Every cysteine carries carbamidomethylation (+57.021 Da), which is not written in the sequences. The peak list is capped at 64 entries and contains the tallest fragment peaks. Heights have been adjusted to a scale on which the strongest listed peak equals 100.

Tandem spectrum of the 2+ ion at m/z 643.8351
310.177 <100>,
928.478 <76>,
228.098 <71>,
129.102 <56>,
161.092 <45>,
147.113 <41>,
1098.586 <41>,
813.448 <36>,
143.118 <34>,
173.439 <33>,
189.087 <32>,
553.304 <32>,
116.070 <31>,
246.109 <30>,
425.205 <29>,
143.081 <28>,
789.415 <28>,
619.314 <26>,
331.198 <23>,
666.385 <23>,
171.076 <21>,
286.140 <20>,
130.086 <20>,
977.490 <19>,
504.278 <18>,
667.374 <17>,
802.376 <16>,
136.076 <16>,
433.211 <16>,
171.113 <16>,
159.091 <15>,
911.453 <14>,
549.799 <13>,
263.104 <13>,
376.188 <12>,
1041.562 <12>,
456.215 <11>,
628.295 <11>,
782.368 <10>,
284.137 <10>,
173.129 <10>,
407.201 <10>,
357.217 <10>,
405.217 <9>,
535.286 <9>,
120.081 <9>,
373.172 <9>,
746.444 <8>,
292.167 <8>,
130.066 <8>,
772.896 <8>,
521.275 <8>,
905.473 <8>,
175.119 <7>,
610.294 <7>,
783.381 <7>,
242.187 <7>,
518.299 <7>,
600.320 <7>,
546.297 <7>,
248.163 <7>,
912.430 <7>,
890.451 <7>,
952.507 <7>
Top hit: STGIDFLKDYK, firm
Monoisotopic mass: 1285.6554 Da
Precursor mass error: +0.2 ppm
Explained intensity: 69%
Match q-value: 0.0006
Source protein: Autotransporter beta-domain protein (HMPREF0397_1762, D5REX7)
Measured neutral mass: 1285.656 Da
Residues the ladder does not order: none
Matched peaks: 147.113 = y1, 310.177 = y2, 425.205 = y3, 553.304 = y4, 666.385 = y5, 813.448 = y6, 928.478 = y7, 1041.562 = y8, 1098.586 = y9, 549.799 = y9(2+), 600.320 = y10(2+), 189.087 = b2, 246.109 = b3, 977.490 = b9, 129.102 = y1-18, 130.086 = y1-17, 292.167 = y2-18, 535.286 = y4-18, 911.453 = y7-17, 171.076 = b2-18, 228.098 = b3-18, 456.215 = b5-18, 161.092 = a2, 143.118 = int. GI-28, 171.113 = int. GI, 242.187 = int. LK, 263.104 = int. DF, 286.140 = int. GID, 357.217 = int. LKD, 376.188 = int. IDF, 433.211 = int. GIDF, 120.081 = imm. F, 136.076 = imm. Y

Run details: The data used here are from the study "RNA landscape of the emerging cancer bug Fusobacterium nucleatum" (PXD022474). The sample is from Fusobacterium nucleatum subsp. nucleatum ATCC 23726. Experimental condition: strain: ATCC 23726. The protein sample was treated with trypsin for digestion. Instrument: Orbitrap Fusion, HCD.